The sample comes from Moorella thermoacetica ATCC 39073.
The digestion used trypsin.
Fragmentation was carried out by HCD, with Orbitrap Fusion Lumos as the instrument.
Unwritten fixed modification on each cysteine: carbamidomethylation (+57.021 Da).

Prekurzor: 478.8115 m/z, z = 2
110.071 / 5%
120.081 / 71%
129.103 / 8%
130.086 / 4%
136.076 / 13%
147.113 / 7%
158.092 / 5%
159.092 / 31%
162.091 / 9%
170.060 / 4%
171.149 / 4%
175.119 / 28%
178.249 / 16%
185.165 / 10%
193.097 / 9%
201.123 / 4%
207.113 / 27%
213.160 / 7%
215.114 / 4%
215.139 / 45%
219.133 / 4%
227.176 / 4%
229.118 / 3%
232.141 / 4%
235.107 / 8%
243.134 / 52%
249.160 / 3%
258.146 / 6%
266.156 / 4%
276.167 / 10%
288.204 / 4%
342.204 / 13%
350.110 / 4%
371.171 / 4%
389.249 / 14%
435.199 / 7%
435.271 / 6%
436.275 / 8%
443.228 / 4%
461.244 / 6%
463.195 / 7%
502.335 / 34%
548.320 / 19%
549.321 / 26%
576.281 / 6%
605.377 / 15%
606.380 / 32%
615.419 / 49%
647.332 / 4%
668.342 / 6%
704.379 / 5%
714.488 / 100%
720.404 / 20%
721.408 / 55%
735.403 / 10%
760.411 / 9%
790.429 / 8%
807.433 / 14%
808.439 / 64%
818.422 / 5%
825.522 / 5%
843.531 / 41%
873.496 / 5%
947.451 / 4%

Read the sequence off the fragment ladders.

The precursor has m/z 478.8115 and charge 2+, which gives a neutral mass of 955.608 Da.

y ladder from the C-terminus, baseline water + proton = 19.018:
y1 175.119: +156.101 = R
y2 276.167: +101.048 = T
y3 389.249: +113.082 = L/I
y4 502.335: +113.086 = L/I
y5 615.419: +113.084 = L/I
y6 714.488: +99.069 = V
y7 843.531: +129.043 = E
Whole peptide (MH+) minus the last y ion: 113.08 = L/I

b ions in order from the N-terminus, measured from a proton (1.007):
b2 243.134: +242.127 = a gap that could be E + L/I, or K + N
b3 342.204: +99.070 = V

The peptide IEVLLLTR is the match, with a theoretical mass of 955.607 Da. Telling L from I takes more than these masses.

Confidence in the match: 0.99
Peak identities: 714.488 [y6] | 243.134 [b2] | 615.419 [y5] | 215.139 [a2] | 843.531 [y7] | 502.335 [y4] | 175.119 [y1] | 389.249 [y3] | 342.204 [b3] | 276.167 [y2] | 158.092 [y1-NH3] | 825.522 [y7-H2O]
Probable co-eluting peptide: FSDGLFLR [z=2] - 235.107 [b2] | 288.204 [y2] | 435.271 [y3] | 605.377 [y5] | 720.404 [y6] | 807.433 [y7]